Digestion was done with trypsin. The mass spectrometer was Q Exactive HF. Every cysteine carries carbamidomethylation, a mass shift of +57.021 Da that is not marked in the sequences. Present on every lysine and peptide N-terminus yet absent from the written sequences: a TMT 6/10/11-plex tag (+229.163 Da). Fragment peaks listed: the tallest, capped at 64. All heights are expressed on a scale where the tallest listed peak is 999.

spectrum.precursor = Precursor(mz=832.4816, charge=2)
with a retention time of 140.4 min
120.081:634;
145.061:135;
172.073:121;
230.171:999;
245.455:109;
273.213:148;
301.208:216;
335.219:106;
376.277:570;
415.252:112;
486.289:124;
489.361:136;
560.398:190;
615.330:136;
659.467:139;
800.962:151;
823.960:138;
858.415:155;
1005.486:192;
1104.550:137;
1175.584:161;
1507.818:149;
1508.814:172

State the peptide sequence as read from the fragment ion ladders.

The precursor ion at m/z 832.4816 carries charge 2+, so its neutral mass is 1662.949 Da.

y series from the C-terminal end, starting value H2O + H+ (19.018):
y1 376.277: +357.259 = K(+229.16)
y2 489.361: +113.084 = L/I
y3 560.398: +71.037 = A
y4 659.467: +99.069 = V
Subtract the last y ion from the whole peptide (MH+): 1004.49 = an open gap

b ions, from the N-terminus, starting at a proton (1.007):
b1 301.208: +300.201 = A with the terminal +229.16
b2 415.252: +114.044 = N
b3 486.289: +71.037 = A
b4 615.330: +129.041 = E
b6 858.415: +243.085 = a gap consistent with D + Q, or E + N, or G + W
b7 1005.486: +147.071 = F
b8 1104.550: +99.064 = V
b9 1175.584: +71.034 = A
From the last b ion up to MH+ less water: 470.36 = a gap consistent with K(+229.16) + L/I

So far the sequence reads ANAE(243.085 Da)FVALK, with masses in place of the unread parts. Any L could be I.

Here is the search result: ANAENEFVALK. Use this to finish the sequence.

Gap 243.085 -> NE (243.086)
The whole peptide comes to 1662.935 Da, against 1662.949 measured.

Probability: 99%
Peak labels: 120.081 [Imm-F], 230.171 [intact tag], 273.213 [a1], 301.208 [b1], 376.277 [y1], 415.252 [b2], 486.289 [b3], 489.361 [y2], 560.398 [y3], 615.330 [b4], 659.467 [y4], 823.960 [prec-NH3(2+)], 858.415 [b6], 1005.486 [b7], 1104.550 [b8], 1175.584 [b9]